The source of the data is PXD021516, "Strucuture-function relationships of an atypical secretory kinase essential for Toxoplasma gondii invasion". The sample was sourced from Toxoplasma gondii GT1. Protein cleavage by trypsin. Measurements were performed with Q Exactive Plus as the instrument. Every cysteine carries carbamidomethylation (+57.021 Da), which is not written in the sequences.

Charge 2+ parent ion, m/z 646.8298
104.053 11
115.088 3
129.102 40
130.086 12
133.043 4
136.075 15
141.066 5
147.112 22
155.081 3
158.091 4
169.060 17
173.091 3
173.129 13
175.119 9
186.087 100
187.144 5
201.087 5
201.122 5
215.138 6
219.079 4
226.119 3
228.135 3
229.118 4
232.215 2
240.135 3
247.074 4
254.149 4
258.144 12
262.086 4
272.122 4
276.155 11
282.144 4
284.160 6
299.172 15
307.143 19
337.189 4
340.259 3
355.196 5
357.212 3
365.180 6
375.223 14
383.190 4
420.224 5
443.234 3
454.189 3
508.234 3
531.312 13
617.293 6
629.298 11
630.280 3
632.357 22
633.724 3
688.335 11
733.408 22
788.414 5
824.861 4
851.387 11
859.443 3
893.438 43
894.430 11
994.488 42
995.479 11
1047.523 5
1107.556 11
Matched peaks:
- y1 +K, 147.112
- y2 +E, 276.155
- y3 +V, 375.223
- y5 +GV, 531.312
- y6 +T, 632.357
- y7 +T, 733.408
- y8 +C, 893.438
- y9 +T, 994.488
- y10 +L, 1107.556
- b2 +AN, 186.087
- b3 +L, 299.172
- y1-H2O, 129.102
- y1-NH3, 130.086
- y2-H2O, 258.144
- y3-H2O, 357.212
- b2-NH3, 169.060
- b3-NH3, 282.144
- b4-NH3, 383.190
- a2, 158.091
- int. LT-CO, 187.144
- int. VE-CO, 201.122
- int. LT, 215.138
- int. NL, 228.135
- int. VE, 229.118
- int. TC, 262.086
- imm C(cam), 133.043
Sequences that fit:
1) ANLTCTTGVVEK - almost certain
Molecular formula: C53H93N15O20S
Theoretical neutral mass: 1291.6442 Da
Precursor error: +0.7 ppm
Share of listed intensity explained: 66%
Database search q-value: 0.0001
From protein: Probable ATP-dependent 6-phosphofructokinase (TGGT1_240890, S7W0F4)
Organism: Toxoplasma gondii
Measured neutral mass: 1291.645 Da